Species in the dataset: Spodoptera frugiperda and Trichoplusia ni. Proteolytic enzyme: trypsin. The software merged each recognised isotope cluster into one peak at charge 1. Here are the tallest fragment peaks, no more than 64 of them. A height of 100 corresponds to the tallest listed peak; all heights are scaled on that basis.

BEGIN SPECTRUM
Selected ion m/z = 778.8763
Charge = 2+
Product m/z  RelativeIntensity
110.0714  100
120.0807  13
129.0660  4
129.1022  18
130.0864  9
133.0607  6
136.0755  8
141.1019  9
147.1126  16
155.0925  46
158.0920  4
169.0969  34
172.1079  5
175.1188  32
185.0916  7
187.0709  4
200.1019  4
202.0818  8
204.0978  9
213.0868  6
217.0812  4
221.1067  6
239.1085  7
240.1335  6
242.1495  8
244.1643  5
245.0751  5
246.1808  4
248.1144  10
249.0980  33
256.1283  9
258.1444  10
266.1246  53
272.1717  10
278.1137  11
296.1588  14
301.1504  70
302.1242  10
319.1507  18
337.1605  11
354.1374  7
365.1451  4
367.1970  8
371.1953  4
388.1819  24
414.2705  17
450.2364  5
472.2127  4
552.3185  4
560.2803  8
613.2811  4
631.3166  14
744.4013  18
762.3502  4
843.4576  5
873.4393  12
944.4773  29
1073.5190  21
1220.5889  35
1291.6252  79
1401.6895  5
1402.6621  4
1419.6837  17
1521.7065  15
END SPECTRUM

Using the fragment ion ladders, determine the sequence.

The precursor at m/z 778.8763, charge 2+, has a neutral mass of 1555.738 Da.

Reading the y ions from the C-terminus, with water plus a proton (19.018) as the start:
y1 175.1188: +156.1010 = R
y? 560.2803: +385.1615 = a gap of unknown composition
y? 631.3166: +71.0363 = A
y? 744.4013: +113.0847 = L/I
y? 873.4393: +129.0380 = E
y? 944.4773: +71.0380 = A
y? 1073.5190: +129.0417 = E
y? 1220.5889: +147.0699 = F
y? 1291.6252: +71.0363 = A
y? 1419.6837: +128.0585 = Q
What remains between the final y ion and the whole peptide (MH+)? 137.06 = H

b ions, from the N-terminus, starting at a proton (1.007):
b2 266.1246: +265.1173 = a gap (could be H + Q, in either order)
b3 337.1605: +71.0359 = A

The steps fix HQAFEAELA[385.1615]R, where a mass stands for residues that they leave open. I and L are not distinguished.

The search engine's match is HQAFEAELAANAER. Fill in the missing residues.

ANAE weighs 385.160, for the gap of 385.1615.
Calculated mass 1555.738 Da; observed 1555.738 Da.

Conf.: confident, 99%
Identified fragments: imm. H (110.0714); imm. F (120.0807); y1-17 (158.0920); internal QA-28 (172.1079); y1 (175.1188); internal QA (200.1019); b2-18 (248.1144); b2-17 (249.0980); b2 (266.1246); b3-18 (319.1507); b3 (337.1605); y4-17 (472.2127); y5 (560.2803); y6 (631.3166); y7 (744.4013); y8 (873.4393); y9 (944.4773); y10 (1073.5190); y11 (1220.5889); y12 (1291.6252); y13-17 (1402.6621); y13 (1419.6837)